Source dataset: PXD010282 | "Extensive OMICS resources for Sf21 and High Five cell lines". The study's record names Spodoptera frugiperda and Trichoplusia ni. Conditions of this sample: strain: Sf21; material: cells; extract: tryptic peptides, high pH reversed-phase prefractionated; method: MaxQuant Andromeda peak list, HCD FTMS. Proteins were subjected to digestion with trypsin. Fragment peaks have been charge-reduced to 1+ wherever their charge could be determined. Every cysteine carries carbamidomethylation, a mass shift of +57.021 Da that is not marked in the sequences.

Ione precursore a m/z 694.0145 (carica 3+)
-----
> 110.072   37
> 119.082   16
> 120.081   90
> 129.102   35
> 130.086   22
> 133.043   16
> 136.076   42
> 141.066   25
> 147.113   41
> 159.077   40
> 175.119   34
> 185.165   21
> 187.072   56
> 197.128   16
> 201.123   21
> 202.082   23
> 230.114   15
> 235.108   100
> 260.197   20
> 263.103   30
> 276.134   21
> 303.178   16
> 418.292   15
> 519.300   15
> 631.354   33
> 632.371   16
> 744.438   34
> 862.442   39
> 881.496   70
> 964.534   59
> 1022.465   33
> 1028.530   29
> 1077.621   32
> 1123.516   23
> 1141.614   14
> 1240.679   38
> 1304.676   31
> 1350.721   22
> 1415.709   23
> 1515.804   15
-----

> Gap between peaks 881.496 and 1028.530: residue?
A difference of 147.034 is observed; it matches methionine (M) with oxidation, residue mass 147.035.

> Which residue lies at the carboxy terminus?
R, that is, arginine.

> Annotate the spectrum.
y1 +R = 175.12; y3 +AG = 303.18; y6 +NTL = 631.35; y7 +L = 744.44; y8 +H = 881.50; y9 +M(+15.99) = 1028.53; y10 +L = 1141.61; y11 +Y = 1304.68; b2 +GE = 187.07; y9-CH4SO = 964.53; y10-CH4SO = 1077.62; y11-CH4SO = 1240.68; y12-NH3 = 1415.71; y13-CH4SO = 1515.80; a2 = 159.08; int IS = 201.12; int SN = 202.08; int FQ = 276.13; H immonium = 110.07; F immonium = 120.08; Y immonium = 136.08

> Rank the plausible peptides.
1. GEISNFQYLM(+15.99)HLNTLAGR (99%)